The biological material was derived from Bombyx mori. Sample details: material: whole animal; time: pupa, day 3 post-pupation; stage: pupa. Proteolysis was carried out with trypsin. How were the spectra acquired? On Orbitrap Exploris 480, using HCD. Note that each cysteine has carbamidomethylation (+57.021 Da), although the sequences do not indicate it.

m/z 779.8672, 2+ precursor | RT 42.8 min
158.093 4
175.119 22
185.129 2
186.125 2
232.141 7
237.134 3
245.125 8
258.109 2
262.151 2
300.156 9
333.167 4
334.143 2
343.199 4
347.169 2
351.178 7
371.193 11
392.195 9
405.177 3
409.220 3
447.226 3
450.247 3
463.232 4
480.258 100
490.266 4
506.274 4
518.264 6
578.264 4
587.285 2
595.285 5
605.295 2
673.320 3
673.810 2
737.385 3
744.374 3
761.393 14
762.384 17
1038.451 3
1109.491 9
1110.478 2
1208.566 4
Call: NVHVATTITCDN(deam)GR 98%
Modified residues: deamidation on N12
Molecular formula: C62H103N21O24S
Theoretical neutral mass: 1557.7206 Da
Bonds covered: 7 of 13
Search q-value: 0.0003
Neutral mass: 1557.720 Da
Order not fixed by the main ion series: N1-V2, T6-D11
Annotation: 158.093 [y1-NH3] | 175.119 [y1] | 186.125 [a2] | 232.141 [y2] | 333.167 [b3-H2O] | 347.169 [y3] | 351.178 [b3] | 409.220 [internal-HVAT] | 450.247 [b4] | 673.320 [y12 2+] | 1038.451 [y9] | 1109.491 [y10] | 1208.566 [y11]